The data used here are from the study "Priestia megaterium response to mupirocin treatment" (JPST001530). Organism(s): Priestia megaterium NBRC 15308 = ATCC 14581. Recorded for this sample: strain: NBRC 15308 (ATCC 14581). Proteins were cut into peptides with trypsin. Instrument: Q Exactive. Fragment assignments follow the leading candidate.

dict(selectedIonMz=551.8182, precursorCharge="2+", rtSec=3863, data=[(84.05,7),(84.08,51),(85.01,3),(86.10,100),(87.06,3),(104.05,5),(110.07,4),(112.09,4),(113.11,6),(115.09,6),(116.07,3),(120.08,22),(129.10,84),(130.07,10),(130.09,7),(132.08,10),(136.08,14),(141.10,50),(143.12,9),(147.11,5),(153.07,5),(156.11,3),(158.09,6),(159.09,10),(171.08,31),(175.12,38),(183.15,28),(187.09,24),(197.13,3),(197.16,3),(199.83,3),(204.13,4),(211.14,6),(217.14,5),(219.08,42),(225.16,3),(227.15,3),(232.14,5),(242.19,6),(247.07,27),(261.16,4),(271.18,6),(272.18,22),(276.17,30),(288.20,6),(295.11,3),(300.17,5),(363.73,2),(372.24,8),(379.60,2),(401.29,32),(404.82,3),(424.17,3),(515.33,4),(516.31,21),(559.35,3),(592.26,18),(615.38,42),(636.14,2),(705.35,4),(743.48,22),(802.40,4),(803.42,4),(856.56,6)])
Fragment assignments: y1 +R 175.12; y2 +L 288.20; y3 +I 401.29; y4 +D 516.31; y5 +V 615.38; y6 +K 743.48; y6++ 372.24; y7 +L 856.56; b2 +DM 247.07; y1-NH3 158.09; y2-NH3 271.18; y6-NH3++ 363.73; a2 219.08; imm K-NH3 84.08; imm L/I 86.10; imm M 104.05; imm R-NH3 112.09
Best candidate: DMLKVDILR [99%]
Mods: none | Formula: C48H87N13O14S | Monoisotopic mass: 1101.6216 Da | Error: +0.2 ppm | Share of listed intensity explained: 46% | Bond coverage: 7 of 8 | From protein: Foldase protein PrsA (prsA1, A0A0B6AK23) | Taxon: Priestia megaterium | Precursor neutral mass: 1101.622 Da | Order not shown by the fragments: D1-M2